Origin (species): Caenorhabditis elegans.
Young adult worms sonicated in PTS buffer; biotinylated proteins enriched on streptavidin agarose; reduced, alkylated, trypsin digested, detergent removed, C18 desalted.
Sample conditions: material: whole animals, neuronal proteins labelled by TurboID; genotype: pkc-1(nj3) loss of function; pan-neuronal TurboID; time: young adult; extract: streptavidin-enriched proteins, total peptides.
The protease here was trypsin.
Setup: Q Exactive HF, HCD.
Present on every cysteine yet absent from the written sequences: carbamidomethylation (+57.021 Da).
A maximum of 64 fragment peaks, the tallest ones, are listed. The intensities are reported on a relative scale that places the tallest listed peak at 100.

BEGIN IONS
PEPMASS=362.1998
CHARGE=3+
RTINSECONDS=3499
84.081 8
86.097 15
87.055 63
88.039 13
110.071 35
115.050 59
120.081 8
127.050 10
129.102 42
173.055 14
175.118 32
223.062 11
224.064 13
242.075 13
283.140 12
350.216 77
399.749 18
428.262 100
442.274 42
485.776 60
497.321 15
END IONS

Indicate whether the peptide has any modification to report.
The answer is no.

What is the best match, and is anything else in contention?
GGDGVTRPAVR
Certainty: 99%

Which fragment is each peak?
ion	m/z
y1+	175.118
y4+	442.274
y6++	350.216
y7++	399.749
y8++	428.262
y9++	485.776
b2+	115.050
a2+	87.055
internal GD	173.055
imm. D	88.039

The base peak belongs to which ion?
The peak at m/z 428.262 comes from y8++, that is, the last 8 residues (GVTRPAVR), charge 2+.

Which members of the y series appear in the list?
y1, y4, y6, y7, y8 and y9.